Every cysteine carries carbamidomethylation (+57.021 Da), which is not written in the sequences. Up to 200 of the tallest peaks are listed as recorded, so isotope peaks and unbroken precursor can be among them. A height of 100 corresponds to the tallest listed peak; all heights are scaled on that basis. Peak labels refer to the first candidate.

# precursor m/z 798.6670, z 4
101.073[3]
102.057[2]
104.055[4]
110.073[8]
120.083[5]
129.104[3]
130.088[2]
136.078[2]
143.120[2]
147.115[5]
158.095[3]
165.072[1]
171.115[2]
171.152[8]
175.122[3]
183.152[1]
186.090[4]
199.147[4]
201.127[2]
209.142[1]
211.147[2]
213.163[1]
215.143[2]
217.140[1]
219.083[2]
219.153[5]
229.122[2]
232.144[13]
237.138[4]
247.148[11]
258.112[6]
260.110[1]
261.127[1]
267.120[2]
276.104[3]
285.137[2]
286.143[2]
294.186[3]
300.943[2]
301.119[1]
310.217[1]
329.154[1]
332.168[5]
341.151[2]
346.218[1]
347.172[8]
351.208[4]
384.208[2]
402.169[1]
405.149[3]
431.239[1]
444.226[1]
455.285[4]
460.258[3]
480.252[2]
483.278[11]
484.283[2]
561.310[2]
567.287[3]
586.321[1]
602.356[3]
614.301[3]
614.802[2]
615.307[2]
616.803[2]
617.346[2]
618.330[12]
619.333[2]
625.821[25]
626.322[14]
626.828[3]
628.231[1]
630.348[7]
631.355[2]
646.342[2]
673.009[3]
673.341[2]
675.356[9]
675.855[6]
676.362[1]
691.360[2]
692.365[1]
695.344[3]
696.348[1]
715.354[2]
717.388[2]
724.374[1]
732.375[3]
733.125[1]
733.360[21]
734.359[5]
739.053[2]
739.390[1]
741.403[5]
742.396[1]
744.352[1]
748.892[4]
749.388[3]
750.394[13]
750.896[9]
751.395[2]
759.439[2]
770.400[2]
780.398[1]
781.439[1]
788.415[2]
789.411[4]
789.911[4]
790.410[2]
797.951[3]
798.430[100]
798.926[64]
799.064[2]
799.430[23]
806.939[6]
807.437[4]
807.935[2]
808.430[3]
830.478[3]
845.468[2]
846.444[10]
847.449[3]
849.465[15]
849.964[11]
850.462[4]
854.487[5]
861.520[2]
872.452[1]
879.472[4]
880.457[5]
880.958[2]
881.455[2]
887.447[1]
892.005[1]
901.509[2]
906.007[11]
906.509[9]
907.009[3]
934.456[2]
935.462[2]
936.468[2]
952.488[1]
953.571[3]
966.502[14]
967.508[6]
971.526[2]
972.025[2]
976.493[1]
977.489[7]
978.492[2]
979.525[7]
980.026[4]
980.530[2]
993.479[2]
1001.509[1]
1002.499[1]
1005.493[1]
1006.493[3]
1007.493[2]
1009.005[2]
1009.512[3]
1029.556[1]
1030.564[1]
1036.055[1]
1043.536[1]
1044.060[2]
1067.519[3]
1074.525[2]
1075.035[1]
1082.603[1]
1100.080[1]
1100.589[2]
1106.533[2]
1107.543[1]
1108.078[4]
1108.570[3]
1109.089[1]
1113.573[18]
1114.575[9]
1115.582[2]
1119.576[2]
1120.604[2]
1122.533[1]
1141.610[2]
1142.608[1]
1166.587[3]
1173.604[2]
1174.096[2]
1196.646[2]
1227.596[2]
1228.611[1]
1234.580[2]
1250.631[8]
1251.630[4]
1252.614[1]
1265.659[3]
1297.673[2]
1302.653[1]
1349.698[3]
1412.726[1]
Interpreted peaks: 733.360 y7, 849.465 b15++, 232.144 y2, 618.330 y6, 906.007 b16++, 849.964 b15++ isotope, 846.444 y8, 906.509 b16++ isotope, 110.073 imm(H), 171.152 a2, 347.172 y3, 979.525 b17++, 977.489 y9, 734.359 y7 isotope, 199.147 b2, 980.026 b17++ isotope, 850.462 b15++ 2nd isotope, 1108.078 b19++, 104.055 imm(M), 460.258 y4, 907.009 b16++ 2nd isotope, 101.073 imm(Q), 847.449 y8 isotope, 175.122 y1, 405.149 int(M[Oxidation]QE), 1108.570 b19++ isotope, 158.095 y1-NH3, 619.333 y6 isotope, 1174.096 b20++ isotope, 286.143 int(IDG), 102.057 imm(E), 980.530 b17++ 2nd isotope, 1173.604 b20++, 561.310 y5, 1234.580 y11, 1106.533 y10, 978.492 y9 isotope, 715.354 y7-H2O, 739.053 b19+++, 739.390 b19+++ isotope, 1107.543 y10 isotope, 310.217 int(VPI)
Peptide candidates:
1) VVPIVHNRPIEDVNDIM[Oxidation]QEMIDGTIN[Deamidated]GR - 99%
Modifications: oxidation on M17 and deamidation on N26; Formula: C135H223N39O46S2; Calculated monoisotopic mass: 3190.5751 Da; Error: +20.0 ppm; Intensity explained: 25%; Bonds covered: 14 of 27; Measured neutral mass: 3190.639 Da; Stretches of unproven order: P3-D15

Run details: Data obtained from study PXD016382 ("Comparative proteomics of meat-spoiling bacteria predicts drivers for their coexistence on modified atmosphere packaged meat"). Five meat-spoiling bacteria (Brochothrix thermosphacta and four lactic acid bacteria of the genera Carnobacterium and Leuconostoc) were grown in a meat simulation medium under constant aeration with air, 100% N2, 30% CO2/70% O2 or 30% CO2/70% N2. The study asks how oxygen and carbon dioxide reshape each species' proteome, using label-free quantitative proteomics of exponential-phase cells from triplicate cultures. Sample conditions: material: bacterial cells; medium: meat simulation medium; time: exponential growth phase. Proteins were proteolysed with trypsin. Peptides were fragmented with HCD and the spectra were recorded on Q Exactive HF-X.